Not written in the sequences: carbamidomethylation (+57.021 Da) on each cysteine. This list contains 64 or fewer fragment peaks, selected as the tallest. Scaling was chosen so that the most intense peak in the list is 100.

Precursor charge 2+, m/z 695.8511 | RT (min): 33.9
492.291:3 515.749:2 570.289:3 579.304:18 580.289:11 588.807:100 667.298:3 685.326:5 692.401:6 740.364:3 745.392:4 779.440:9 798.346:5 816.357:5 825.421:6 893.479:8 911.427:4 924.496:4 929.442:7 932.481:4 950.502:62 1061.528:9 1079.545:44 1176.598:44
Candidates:
* DVPEGNSLSMITK	99%
PTMs: none | Formula: C58H99N15O22S | Monoisotopic mass: 1389.6810 Da | Error: +4.8 ppm | Explained intensity: 81% | Bond coverage: 7 of 12 | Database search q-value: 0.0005 | Measured neutral mass: 1389.688 Da | Stretches of unproven order: D1-V2, L8-S9, M10-K13
Peaks accounted for:
- 492.291: y4
- 580.289: y11-NH3(2+)
- 588.807: y11(2+)
- 692.401: y6
- 779.440: y7
- 893.479: y8
- 932.481: y9-H2O
- 950.502: y9
- 1061.528: y10-H2O
- 1079.545: y10
- 1176.598: y11

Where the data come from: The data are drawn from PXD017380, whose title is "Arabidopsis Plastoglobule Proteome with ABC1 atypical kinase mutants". Sample species: Arabidopsis thaliana. The sample: strain: Col-0; time: 2.5 weeks growth; medium: soil, 16 hour photoperiod. The proteins had been digested by trypsin. Measurements were performed with Q Exactive as the instrument.